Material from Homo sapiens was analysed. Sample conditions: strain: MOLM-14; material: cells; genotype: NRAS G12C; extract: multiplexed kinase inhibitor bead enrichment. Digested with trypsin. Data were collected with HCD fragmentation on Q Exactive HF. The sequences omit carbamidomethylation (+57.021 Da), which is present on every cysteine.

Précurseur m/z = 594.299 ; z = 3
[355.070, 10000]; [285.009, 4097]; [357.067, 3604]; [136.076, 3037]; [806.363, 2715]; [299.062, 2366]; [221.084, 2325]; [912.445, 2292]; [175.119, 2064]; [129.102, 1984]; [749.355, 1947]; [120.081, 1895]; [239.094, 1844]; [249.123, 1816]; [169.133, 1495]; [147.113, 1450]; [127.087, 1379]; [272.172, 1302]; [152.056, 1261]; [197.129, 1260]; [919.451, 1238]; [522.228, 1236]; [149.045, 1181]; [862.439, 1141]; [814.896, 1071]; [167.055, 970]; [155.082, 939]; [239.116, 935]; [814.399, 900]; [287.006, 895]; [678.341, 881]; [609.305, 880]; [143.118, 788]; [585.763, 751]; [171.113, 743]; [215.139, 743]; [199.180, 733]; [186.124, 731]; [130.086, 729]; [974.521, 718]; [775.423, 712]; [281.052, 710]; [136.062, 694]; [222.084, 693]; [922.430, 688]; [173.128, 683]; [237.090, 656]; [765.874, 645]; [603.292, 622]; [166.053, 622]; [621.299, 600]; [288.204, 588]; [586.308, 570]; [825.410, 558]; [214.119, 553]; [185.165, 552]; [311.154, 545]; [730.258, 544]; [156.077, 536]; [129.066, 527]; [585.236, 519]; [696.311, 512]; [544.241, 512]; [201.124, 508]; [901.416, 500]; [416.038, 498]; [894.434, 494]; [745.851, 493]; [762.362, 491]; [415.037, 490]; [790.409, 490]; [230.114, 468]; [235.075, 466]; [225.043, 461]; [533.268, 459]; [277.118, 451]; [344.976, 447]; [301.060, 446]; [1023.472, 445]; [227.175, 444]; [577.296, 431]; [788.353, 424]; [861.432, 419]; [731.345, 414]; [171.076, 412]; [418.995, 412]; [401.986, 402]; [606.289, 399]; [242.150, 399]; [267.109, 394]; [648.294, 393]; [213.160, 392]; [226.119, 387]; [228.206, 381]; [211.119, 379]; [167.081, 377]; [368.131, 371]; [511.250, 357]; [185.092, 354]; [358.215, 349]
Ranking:
1. HTPADVQLIGTDSQGNK - 0.98
Modified residues: none
Elemental formula: C74H121N23O28
Theoretical neutral mass: 1779.8751 Da
Intensity explained: 18%
Bond coverage: 9 of 16
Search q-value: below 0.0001
Protein match: Tyrosine-protein kinase ABL2 (ABL2, P42684)
Protein positions: 941-957
Species: Homo sapiens
Matched peaks: 129.102 = y1-H2O, 130.086 = y1-NH3, 147.113 = y1, 211.119 = a2, 239.116 = b2, 311.154 = b6++, 522.228 = b5, 533.268 = y5, 603.292 = b6-H2O, 621.299 = b6, 648.294 = y6, 731.345 = b7-H2O, 749.355 = b7, 788.353 = y8-H2O, 806.363 = y8, 862.439 = b8, 919.451 = y9